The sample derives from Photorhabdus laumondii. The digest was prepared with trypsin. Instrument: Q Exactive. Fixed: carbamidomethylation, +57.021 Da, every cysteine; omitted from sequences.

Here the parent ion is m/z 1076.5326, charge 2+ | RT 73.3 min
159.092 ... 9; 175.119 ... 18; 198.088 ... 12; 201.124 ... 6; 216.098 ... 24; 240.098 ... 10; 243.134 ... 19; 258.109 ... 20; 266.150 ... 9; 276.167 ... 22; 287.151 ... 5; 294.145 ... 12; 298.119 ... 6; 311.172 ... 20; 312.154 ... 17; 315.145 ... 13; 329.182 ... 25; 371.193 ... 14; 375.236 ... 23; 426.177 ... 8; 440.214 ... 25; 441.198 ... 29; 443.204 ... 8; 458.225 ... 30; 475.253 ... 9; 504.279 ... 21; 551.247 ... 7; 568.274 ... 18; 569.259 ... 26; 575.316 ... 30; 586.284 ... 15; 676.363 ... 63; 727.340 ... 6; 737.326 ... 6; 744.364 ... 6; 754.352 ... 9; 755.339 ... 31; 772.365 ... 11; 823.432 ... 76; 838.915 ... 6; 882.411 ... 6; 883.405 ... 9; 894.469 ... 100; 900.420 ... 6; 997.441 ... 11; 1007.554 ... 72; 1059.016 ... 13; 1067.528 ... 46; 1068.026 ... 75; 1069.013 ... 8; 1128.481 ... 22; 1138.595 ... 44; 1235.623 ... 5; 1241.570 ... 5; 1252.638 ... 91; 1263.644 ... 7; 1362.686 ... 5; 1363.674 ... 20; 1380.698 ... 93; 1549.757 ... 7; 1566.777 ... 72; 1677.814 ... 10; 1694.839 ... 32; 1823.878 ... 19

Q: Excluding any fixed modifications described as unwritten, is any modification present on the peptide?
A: No, none to report.

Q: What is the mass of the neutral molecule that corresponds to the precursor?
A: Computed: 2151.051 Da. Method: (m/z − 1.00728) × 2.

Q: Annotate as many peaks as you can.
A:
159.092 → W immonium
175.119 → y1
198.088 → b2-H2O
201.124 → int(SL)
216.098 → b2
240.098 → int(EQ-H2O)
243.134 → int(LE)
258.109 → int(EQ)
276.167 → y2
287.151 → int(QW-CO)
311.172 → b3-H2O
312.154 → b3-NH3
315.145 → int(QW)
329.182 → b3
371.193 → int(LEQ)
375.236 → y3
440.214 → b4-H2O
441.198 → b4-NH3
443.204 → int(QWQ)
458.225 → b4
504.279 → y4
568.274 → b5-H2O
569.259 → b5-NH3
575.316 → y5
586.284 → b5
676.363 → y6
744.364 → a6
754.352 → b6-H2O
755.339 → b6-NH3
772.365 → b6
823.432 → y7
838.915 → y14-H2O^2+
882.411 → b7-H2O
894.469 → y8
900.420 → b7
997.441 → b8-NH3
1007.554 → y9
1067.528 → prec-H2O^2+
1068.026 → prec-NH3^2+
1128.481 → b9-NH3
1138.595 → y10
1241.570 → b10-NH3
1252.638 → y11
1362.686 → y12-H2O
1363.674 → y12-NH3
1380.698 → y12
1549.757 → y13-NH3
1566.777 → y13
1677.814 → y14-NH3
1694.839 → y14
1823.878 → y15

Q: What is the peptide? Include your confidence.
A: QSLEQWQNMLAFTAEVTR [confident, 99%]